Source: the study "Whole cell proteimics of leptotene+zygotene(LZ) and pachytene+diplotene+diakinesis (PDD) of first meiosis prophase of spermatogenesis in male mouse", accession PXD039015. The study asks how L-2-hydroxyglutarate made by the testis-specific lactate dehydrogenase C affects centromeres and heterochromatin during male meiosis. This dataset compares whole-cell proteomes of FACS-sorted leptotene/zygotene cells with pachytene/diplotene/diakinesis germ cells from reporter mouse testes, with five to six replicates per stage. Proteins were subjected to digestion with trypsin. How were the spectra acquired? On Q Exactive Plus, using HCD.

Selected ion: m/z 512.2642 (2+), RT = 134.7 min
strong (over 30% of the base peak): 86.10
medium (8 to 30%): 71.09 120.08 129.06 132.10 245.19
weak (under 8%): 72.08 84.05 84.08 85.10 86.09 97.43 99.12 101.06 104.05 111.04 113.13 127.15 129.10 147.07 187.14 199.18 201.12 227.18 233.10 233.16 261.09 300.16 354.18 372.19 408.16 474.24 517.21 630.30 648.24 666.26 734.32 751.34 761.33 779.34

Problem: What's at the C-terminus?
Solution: Leucine or isoleucine (L/I)

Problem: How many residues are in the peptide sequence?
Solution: Residue count: 10.

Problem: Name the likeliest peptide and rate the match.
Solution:
1. MEFSGGGLLL (0.99)

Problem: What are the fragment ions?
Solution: 86.10 immonium L/I; 132.10 y1; 245.19 y2; 120.08 immonium F; 666.26 b7; 104.05 immonium M; 261.09 b2; 233.10 a2; 779.34 b8; 751.34 a8; 408.16 b3; 761.33 b8-H2O; 648.24 b7-H2O; 84.05 immonium E-H2O; 227.18 y2-H2O

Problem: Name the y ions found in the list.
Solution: y1 and y2.